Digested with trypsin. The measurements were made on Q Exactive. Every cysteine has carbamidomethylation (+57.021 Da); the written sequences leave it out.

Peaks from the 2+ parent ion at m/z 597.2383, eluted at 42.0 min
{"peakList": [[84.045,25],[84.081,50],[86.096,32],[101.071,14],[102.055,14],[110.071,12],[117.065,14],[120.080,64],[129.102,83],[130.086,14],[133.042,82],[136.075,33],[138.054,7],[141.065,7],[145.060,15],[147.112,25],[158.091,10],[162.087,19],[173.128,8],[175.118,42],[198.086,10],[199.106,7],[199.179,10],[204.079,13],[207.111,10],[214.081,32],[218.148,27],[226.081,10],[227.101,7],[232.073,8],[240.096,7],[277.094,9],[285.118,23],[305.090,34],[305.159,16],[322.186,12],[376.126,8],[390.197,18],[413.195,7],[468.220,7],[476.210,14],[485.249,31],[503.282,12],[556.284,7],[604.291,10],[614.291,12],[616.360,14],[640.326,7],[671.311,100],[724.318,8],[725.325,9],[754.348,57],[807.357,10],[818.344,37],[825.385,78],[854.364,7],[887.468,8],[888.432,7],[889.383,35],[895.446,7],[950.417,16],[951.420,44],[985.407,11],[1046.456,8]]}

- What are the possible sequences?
  SGCAM[Oxidation]GEYFR, 99%

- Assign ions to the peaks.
  84.05 = Imm-E-18 | 102.06 = Imm-E | 117.07 = a2 | 120.08 = Imm-F | 133.04 = Imm-C(cam) | 136.08 = Imm-Y | 145.06 = b2 | 158.09 = y1-17 | 175.12 = y1 | 277.09 = a3 | 305.09 = b3 | 305.16 = y2-17 | 322.19 = y2 | 376.13 = b4 | 468.22 = y3-17 | 485.25 = y3 | 614.29 = y4 | 671.31 = y5 | 754.35 = y6-64 | 818.34 = y6 | 825.39 = y7-64 | 889.38 = y7

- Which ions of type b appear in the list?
  b2, b3 and b4.

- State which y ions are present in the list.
  y1, y2, y3, y4, y5, y6 and y7.

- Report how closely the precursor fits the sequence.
  From the calculated m/z, 597.2393, an error of -1.7 ppm follows.

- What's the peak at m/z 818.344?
  m/z 818.344 is y6: the last 6 residues (MGEYFR), charge 1+.